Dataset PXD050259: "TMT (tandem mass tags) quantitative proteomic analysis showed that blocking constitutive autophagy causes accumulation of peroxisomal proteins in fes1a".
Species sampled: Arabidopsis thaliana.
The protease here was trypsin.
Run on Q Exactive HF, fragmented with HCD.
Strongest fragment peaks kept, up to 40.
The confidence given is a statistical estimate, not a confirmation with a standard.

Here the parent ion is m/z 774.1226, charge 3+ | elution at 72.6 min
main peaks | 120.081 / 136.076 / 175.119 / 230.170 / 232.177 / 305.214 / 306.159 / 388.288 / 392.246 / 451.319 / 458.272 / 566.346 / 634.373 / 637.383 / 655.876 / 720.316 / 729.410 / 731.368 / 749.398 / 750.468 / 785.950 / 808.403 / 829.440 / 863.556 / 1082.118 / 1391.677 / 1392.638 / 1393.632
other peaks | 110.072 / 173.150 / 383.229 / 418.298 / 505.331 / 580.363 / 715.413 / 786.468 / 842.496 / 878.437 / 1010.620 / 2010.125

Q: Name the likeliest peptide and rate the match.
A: [TMTpro]-SIEDEK[TMTpro]FLLADK[TMTpro] 99%

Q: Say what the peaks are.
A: 120.081 (imm. F); 305.214 (cleaved tag); 392.246 (b1); 451.319 (y1); 505.331 (b2); 566.346 (y2); 634.373 (b3); 637.383 (y3); 655.876 (b6^2); 729.410 (b7^2); 749.398 (b4); 750.468 (y4); 785.950 (b8^2); 842.496 (b9^2); 863.556 (y5); 878.437 (b5); 1010.620 (y6)

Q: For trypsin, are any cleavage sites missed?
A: Yes, 1; the enzyme did not cut after K6.